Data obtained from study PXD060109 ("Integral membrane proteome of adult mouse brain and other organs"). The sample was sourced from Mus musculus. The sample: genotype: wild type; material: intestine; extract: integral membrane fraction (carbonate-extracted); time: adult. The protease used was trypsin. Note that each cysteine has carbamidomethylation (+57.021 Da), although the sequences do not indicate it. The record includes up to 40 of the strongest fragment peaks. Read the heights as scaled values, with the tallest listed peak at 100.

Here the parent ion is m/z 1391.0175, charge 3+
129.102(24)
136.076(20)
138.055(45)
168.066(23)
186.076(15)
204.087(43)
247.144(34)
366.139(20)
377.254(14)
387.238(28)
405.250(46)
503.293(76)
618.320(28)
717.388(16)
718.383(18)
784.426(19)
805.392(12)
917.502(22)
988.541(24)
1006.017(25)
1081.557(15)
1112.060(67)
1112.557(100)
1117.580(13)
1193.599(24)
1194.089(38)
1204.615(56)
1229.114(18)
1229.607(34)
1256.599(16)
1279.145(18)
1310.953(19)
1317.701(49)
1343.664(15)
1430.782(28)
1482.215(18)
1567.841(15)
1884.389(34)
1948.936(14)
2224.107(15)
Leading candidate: KLYPSESYLQNYEVAYPDCSPVHLISEASLVDLNTR
Reliability: fairly high
PTMs: only the fixed ones
Elemental formula: C186H284N46O61S
Explained intensity: 66%
Protein match: Mitochondrial amidoxime reducing component 2 (Mtarc2, Q922Q1)
Location: 193-228
Precursor neutral mass: 4170.031 Da
Identified fragments:
- Y immonium, 136.076
- a3, 377.254
- b3-H2O, 387.238
- b3, 405.250
- y4, 503.293
- y5, 618.320
- y6, 717.388
- b6, 718.383
- y14++, 784.426
- y8, 917.502
- y9, 988.541
- y18++, 1006.017
- b9, 1081.557
- y20++, 1112.060
- y20++ iso1, 1112.557
- y10, 1117.580
- y21++, 1193.599
- y11, 1204.615
- y22++, 1229.114
- y22++ iso1, 1229.607
- y12, 1317.701
- y13, 1430.782
- y14, 1567.841
- b16, 1948.936